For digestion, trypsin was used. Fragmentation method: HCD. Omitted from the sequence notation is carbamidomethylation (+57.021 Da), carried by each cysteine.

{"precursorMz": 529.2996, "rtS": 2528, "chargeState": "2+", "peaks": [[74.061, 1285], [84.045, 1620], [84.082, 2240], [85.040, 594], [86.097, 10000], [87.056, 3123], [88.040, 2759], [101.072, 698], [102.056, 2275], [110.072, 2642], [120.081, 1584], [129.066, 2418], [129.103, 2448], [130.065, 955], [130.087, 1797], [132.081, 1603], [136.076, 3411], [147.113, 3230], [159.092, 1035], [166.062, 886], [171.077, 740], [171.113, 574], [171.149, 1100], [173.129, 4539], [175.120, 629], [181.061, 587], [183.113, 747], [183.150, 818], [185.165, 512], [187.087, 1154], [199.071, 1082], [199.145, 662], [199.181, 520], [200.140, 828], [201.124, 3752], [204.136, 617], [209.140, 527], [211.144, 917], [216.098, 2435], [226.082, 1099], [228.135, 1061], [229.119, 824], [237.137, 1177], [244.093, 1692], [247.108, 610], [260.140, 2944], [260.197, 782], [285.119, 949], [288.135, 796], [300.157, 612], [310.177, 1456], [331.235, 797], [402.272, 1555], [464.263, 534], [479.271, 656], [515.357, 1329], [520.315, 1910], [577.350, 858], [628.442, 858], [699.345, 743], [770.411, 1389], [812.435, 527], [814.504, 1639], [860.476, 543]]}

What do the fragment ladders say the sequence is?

The precursor is at m/z 529.2996, its charge is 2+, and its neutral mass is 1056.585 Da.

y ions: C-terminus first, starting mass water plus a proton (19.018):
y1 147.113: +128.095 = K
y2 260.197: +113.084 = L/I
y3 331.235: +71.038 = A
y4 402.272: +71.037 = A
y5 515.357: +113.085 = L/I
y6 628.442: +113.085 = L/I
y 814.504: +186.062 = tentatively W, or A + D, or E + G, order unknown
The gap from the last y ion to the whole peptide (MH+) is 243.09, which corresponds to tentatively D + Q, or E + N, or G + W, order unknown

Sequence with mass gaps: {243.09}{186.062}LLAALK. Leu and Ile weigh the same, so both are written L.

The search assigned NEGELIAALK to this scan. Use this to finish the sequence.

NE accounts for the 243.09 gap (calc. 243.086).
GE accounts for the 186.062 gap (calc. 186.064).
Its calculated mass is 1056.582 Da, and the precursor gives 1056.585.

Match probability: 99%
Annotated peaks: 84.045 -> imm. E-H2O, 84.082 -> imm. K-NH3, 86.097 -> imm. L/I, 87.056 -> a1, 102.056 -> imm. E, 129.103 -> y1-H2O, 130.087 -> y1-NH3, 147.113 -> y1, 216.098 -> a2, 226.082 -> b2-H2O, 244.093 -> b2, 260.197 -> y2, 300.157 -> int. GEL, 331.235 -> y3, 402.272 -> y4, 515.357 -> y5, 628.442 -> y6, 814.504 -> y8